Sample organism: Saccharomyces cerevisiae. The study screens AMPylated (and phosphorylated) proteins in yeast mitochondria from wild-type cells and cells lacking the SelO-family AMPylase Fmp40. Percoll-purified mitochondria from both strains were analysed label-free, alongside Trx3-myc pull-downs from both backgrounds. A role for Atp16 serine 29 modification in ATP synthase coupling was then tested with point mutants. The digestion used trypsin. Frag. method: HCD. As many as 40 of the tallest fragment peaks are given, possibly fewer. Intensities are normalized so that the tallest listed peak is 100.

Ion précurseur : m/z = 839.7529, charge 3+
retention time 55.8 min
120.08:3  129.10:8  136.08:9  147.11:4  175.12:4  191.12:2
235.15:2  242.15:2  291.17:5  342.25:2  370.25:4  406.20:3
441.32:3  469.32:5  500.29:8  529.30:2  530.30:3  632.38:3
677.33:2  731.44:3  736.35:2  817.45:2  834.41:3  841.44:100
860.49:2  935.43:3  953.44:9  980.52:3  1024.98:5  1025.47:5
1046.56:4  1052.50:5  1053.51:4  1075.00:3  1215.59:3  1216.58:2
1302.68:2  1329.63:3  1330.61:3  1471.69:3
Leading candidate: KGALVYVEADAANYVFERDDGSK (prob. 99%)
PTMs: none
Formula: C111H169N29O38
Calculated monoisotopic mass: 2516.2183 Da
Intensity explained: 38%
Measured neutral mass: 2516.237 Da
Stretches of unproven order: K1-L4, A9-D10, F16-E17, R18-D19, G21-S22
Peaks accounted for:
120.08:3 [immonium F]  129.10:8 [y1-18]  136.08:9 [immonium Y]  147.11:4 [y1]  175.12:4 [unknown]  191.12:2 [unknown]
235.15:2 [unknown]  242.15:2 [int. GAL]  291.17:5 [y3]  342.25:2 [a4]  370.25:4 [b4]  406.20:3 [y4]
441.32:3 [a5]  469.32:5 [b5]  500.29:8 [unknown]  529.30:2 [unknown]  530.30:3 [unknown]  632.38:3 [b6]
677.33:2 [y6]  731.44:3 [b7]  736.35:2 [y13^2]  817.45:2 [unknown]  834.41:3 [unknown]  841.44:100 [unknown]
860.49:2 [b8]  935.43:3 [y8-18]  953.44:9 [y8]  980.52:3 [unknown]  1024.98:5 [y18^2]  1025.47:5 [unknown]
1046.56:4 [b10]  1052.50:5 [y9]  1053.51:4 [unknown]  1075.00:3 [unknown]  1215.59:3 [unknown]  1216.58:2 [unknown]
1302.68:2 [b13]  1329.63:3 [y11]  1330.61:3 [unknown]  1471.69:3 [y13]